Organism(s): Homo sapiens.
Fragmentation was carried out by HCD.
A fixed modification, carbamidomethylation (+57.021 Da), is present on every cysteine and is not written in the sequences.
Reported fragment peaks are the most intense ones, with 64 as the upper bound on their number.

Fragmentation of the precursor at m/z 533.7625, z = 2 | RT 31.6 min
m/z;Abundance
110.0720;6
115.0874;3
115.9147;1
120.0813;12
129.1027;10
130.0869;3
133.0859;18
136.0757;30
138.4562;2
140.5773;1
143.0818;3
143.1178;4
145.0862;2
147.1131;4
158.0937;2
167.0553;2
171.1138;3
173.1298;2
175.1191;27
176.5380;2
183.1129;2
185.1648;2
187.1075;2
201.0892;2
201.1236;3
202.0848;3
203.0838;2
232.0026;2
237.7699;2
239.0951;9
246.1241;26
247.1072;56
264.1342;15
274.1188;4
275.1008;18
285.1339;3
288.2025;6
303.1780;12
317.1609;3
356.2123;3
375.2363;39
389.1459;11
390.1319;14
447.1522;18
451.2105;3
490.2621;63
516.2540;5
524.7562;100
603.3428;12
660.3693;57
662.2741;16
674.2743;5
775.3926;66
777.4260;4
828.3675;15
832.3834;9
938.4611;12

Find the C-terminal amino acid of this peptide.
It is arginine (R).

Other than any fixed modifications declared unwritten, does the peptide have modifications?
No, nothing to report.

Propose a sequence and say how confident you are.
#1 QYDGLDSIR - 0.99

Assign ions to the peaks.
524.76 precursor-H2O++, 775.39 y7, 490.26 y4, 660.37 y6, 375.24 y3, 136.08 Imm-Y, 175.12 y1, 447.15 b4-NH3, 275.10 b2-NH3, 264.13 a2, 390.13 b3-NH3, 603.34 y5, 938.46 y8, 389.15 b3-H2O, 288.20 y2, 674.27 b6-H2O, 274.12 b2-H2O, 143.12 internal GL-CO, 201.12 internal SI, 171.11 internal GL, 173.13 internal SI-CO, 158.09 y1-NH3, 183.11 internal SI-H2O

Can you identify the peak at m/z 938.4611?
The identity of the m/z 938.4611 peak is y8: the last 8 residues (YDGLDSIR), charge 1+.

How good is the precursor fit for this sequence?
m/z calculated: 533.7618. Resulting error: +1.3 ppm.

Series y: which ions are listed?
y1, y2, y3, y4, y5, y6, y7 and y8.